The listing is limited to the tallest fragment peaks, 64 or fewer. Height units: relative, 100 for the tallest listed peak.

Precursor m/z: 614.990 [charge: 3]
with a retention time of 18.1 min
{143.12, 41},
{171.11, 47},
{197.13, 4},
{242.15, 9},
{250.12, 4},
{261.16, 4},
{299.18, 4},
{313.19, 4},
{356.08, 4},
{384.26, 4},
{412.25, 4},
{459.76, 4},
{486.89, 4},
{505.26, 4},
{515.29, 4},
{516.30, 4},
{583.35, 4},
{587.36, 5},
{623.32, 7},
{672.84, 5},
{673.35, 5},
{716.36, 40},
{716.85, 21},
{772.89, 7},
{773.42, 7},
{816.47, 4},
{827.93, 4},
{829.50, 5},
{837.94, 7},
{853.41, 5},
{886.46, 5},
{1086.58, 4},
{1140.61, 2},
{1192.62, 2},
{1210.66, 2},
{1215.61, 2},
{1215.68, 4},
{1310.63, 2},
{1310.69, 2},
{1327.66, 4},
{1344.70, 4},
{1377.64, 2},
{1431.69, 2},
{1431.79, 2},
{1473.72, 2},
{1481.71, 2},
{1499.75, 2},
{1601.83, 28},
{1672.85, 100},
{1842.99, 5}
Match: AVAGISEEQEEIANRVK - 99%
Modified residues: none
Explained intensity: 73%
Bonds covered: 10 of 16
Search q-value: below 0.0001
Fragment matches: 143.12: a2, 171.11: b2, 242.15: b3, 299.18: b4, 384.26: a5, 412.25: b5, 587.36: y5, 672.84: y11^2, 716.36: y12^2, 772.89: y13^2, 827.93: y15-H2O^2, 829.50: y7, 886.46: y16^2, 1086.58: y9, 1310.63: b13-NH3, 1327.66: b13, 1344.70: y11, 1431.69: y12, 1601.83: y14, 1672.85: y15

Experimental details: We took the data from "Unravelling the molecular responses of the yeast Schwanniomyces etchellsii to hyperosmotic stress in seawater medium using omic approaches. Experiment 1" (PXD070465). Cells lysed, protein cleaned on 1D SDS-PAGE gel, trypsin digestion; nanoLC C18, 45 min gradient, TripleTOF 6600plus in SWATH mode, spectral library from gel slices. Cleaved with trypsin. Acquisition was done on TripleTOF 6600+.